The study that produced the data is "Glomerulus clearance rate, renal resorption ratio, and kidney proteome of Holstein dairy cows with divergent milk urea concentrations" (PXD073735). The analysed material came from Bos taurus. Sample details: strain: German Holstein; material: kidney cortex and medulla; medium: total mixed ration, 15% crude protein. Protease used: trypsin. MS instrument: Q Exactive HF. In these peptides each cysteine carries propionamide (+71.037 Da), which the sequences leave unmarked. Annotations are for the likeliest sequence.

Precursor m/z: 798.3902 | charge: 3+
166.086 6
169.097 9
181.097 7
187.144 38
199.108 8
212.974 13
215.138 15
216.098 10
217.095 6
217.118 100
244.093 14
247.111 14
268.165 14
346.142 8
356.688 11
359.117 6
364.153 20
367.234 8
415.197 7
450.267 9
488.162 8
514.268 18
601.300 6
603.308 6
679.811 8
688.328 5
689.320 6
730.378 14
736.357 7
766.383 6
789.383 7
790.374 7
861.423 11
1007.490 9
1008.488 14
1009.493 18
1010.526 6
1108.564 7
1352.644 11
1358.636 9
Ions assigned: 217.118 y2 +PT | 364.153 y3 +M[Oxidation] | 730.378 y7 | 215.138 b2 +TI | 199.108 y2-H2O | 346.142 y3-H2O | 1358.636 b12-H2O | 679.811 b12-H2O^2 | 736.357 b13-H2O^2 | 187.144 a2 | 169.097 internal PA | 216.098 internal SQ | 247.111 internal VM[Oxidation] | 268.165 internal PAV | 367.234 internal PAVV | 514.268 internal PAVVM[Oxidation]
Peptide matches: {"TITSQWKEEDASLSSPAVVM[Oxidation]PT": "possible, 60%"}